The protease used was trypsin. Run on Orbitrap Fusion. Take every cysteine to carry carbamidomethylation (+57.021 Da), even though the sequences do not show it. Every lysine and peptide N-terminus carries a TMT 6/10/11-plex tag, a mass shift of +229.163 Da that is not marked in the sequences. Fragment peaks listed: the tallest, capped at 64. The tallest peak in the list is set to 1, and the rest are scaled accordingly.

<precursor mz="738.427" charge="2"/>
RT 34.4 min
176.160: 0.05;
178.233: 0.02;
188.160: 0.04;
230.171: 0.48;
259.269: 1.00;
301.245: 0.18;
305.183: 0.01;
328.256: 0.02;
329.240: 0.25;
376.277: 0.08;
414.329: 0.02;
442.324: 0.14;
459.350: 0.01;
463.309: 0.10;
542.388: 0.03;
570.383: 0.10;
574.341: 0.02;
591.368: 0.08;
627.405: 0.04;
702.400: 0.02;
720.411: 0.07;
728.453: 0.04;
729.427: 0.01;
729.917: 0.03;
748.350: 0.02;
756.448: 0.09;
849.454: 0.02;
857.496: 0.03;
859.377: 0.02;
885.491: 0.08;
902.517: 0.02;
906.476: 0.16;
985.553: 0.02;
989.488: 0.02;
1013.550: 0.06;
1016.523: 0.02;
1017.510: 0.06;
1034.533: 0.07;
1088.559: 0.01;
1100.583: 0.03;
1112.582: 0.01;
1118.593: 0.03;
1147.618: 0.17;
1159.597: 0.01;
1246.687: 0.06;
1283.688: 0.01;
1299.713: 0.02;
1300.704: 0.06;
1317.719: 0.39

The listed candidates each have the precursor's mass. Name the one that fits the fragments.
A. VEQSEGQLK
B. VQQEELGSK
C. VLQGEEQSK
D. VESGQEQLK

C, sequence VLQGEEQSK. b and y ions that find a matching peak: 4 for A, 6 for B, 16 for C and 4 for D.

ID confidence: 0.99
Fragment annotation:
230.171 → whole tag
301.245 → a1+
329.240 → b1+
376.277 → y1+
414.329 → a2+
442.324 → b2+
463.309 → y2+
542.388 → a3+
570.383 → b3+
574.341 → y3-NH3+
591.368 → y3+
627.405 → b4+
702.400 → y4-H2O+
720.411 → y4+
728.453 → a5+
729.427 → precursor-H2O++
729.917 → precursor-NH3++
756.448 → b5+
849.454 → y5+
857.496 → a6+
885.491 → b6+
906.476 → y6+
985.553 → a7+
1013.550 → b7+
1016.523 → y7-H2O+
1017.510 → y7-NH3+
1034.533 → y7+
1100.583 → b8+
1147.618 → y8+